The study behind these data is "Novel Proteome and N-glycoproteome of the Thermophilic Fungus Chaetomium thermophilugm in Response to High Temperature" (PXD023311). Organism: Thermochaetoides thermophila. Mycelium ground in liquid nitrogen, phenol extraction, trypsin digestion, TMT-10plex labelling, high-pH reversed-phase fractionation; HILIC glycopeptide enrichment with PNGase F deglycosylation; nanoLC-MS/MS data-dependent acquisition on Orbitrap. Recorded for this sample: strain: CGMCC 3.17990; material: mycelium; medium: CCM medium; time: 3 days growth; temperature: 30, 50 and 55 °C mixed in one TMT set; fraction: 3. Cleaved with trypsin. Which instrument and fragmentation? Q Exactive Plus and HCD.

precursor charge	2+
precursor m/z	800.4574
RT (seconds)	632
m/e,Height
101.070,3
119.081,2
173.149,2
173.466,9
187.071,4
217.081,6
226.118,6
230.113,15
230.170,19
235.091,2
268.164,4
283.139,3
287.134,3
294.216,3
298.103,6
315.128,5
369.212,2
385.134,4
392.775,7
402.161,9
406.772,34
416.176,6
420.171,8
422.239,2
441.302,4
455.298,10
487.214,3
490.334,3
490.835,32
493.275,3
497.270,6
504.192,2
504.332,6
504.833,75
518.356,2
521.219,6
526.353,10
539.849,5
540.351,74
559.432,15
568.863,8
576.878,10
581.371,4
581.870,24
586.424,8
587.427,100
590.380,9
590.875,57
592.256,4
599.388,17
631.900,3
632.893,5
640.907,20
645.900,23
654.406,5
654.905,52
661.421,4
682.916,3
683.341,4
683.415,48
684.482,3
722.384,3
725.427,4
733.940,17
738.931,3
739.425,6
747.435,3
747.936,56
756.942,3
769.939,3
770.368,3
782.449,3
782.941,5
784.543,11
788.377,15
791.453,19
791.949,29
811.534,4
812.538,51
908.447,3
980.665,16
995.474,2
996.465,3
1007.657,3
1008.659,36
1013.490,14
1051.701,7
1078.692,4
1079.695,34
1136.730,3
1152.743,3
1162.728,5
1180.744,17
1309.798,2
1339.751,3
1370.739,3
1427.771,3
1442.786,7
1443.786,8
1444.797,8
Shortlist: {"[+229.1629]-K[+229.1629]PQPVATQGES": "99%"}
Modifications: a TMT 6/10/11-plex tag on the N-terminus and a TMT 6/10/11-plex tag on K1
Molecular formula: C64[13C]8H120N16[15N]2O22
Calculated mass: 1598.9034 Da
Error: -1.9 ppm
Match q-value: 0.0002
Protein: Glycerophosphocholine acyltransferase 1 (CTHT_0066320, G0SGH2)
Position in protein: 576-586
Stretches of unproven order: P4-V5
What each peak is: immonium Q (101.070) | int GE (187.071) | y2-18 (217.081) | int PQ (226.118) | int TQ (230.113) | intact tag (230.170) | y2 (235.091) | int PVA (268.164) | int TQG (287.134) | int QGE (315.128) | int PVAT (369.212) | y4-18 (402.161) | int TQGE (416.176) | y4 (420.171) | int PQPV (422.239) | int PQPVA (493.275) | int PVATQ (497.270) | y5-17 (504.192) | b5^2 (504.833) | y5 (521.219) | b6^2 (540.351) | a1 (559.432) | b7-18^2 (581.870) | b1 (587.427) | b7^2 (590.875) | y6 (592.256) | b8-18^2 (645.900) | b8^2 (654.905) | b9^2 (683.415) | b2 (684.482) | b10-18^2 (738.931) | b10-17^2 (739.425) | b10^2 (747.936) | y8-18 (770.368) | a3 (784.543) | y8 (788.377) | parent-18^2 (791.453) | parent-17^2 (791.949) | b3 (812.538) | a5 (980.665) | y10-18 (995.474) | y10-17 (996.465) | b5 (1008.659) | y10 (1013.490) | a6 (1051.701) | b6 (1079.695) | a7 (1152.743) | b7-18 (1162.728) | b7 (1180.744)